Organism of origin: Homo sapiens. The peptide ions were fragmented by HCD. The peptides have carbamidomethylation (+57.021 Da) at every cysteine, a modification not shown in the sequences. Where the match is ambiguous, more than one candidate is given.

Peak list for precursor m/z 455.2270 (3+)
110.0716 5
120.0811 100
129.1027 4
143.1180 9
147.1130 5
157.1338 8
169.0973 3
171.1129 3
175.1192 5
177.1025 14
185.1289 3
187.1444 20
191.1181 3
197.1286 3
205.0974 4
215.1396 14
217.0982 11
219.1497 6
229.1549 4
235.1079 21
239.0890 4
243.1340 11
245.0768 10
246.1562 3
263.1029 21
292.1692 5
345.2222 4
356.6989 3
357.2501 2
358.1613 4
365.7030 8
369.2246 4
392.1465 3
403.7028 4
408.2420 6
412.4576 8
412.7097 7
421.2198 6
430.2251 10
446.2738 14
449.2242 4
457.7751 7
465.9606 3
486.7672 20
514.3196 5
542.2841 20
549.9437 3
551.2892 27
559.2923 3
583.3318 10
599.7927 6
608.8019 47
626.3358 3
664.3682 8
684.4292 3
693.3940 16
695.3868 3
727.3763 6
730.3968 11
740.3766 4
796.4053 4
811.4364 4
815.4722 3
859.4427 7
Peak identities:
| m/z | ion |
|---|---|
| 175.12 | y1 |
| 246.16 | y2 |
| 345.22 | y3 |
| 446.27 | y4 |
| 583.33 | y5 |
| 292.17 | y5(2+) |
| 730.40 | y6 |
| 365.70 | y6(2+) |
| 859.44 | y7 |
| 430.23 | y7(2+) |
| 486.77 | y8(2+) |
| 551.29 | y9(2+) |
| 608.80 | y10(2+) |
| 263.10 | b2 |
| 392.15 | b3 |
| 356.70 | y6-18(2+) |
| 421.22 | y7-18(2+) |
| 542.28 | y9-18(2+) |
| 599.79 | y10-18(2+) |
| 235.11 | a2 |
| 449.22 | precursor-18(3+) |
| 143.12 | int VA-28 |
| 171.11 | int VA |
| 215.14 | int EL-28 |
| 243.13 | int EL |
| 245.08 | int DE |
| 358.16 | int DEL |
| 110.07 | Imm-H |
| 120.08 | Imm-F |
Best hit: FDELEFHTVAR [99%]
Molecular formula: C62H90N16O19 | Precursor mass error: +1.7 ppm | Share of listed intensity explained: 68% | Protein match: Ferredoxin-fold anticodon-binding domain-containing protein 1 (FDXACB1, Q9BRP7) | Neutral mass: 1362.659 Da